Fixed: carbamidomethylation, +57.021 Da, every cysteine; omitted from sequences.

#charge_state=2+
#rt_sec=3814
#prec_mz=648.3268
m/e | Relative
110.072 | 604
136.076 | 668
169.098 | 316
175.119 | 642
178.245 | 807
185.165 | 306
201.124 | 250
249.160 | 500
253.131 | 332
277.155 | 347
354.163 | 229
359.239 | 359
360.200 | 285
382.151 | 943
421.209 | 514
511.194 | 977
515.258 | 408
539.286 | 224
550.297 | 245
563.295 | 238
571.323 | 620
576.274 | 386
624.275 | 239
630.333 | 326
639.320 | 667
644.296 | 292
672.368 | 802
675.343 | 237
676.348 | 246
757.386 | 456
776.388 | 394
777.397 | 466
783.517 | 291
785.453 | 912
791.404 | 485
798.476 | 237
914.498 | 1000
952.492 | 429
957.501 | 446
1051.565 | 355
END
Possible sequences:
- FD[Dehydrated]HELTPDALR (confidence 85%)
- another sequence or form (confidence 15%)
Explained intensity: 47%
Bond coverage: 7 of 10
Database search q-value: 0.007
Measured neutral mass: 1294.639 Da
Order not fixed by the main ion series: F1-D2, P7-D8, A9-L10
Ions assigned: 175.119 y1, 359.239 y3, 571.323 y5, 672.368 y6, 785.453 y7, 914.498 y8, 1051.565 y9, 382.151 b3, 511.194 b4, 624.275 b5, 277.155 y5-H2O^2, 354.163 b6-H2O^2, 639.320 precursor-H2O^2, 110.072 imm. H

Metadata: Biological source: Moorella thermoacetica ATCC 39073. The sample: strain: ATCC 39073. Digestion enzyme: trypsin. Acquired on Orbitrap Fusion Lumos with HCD.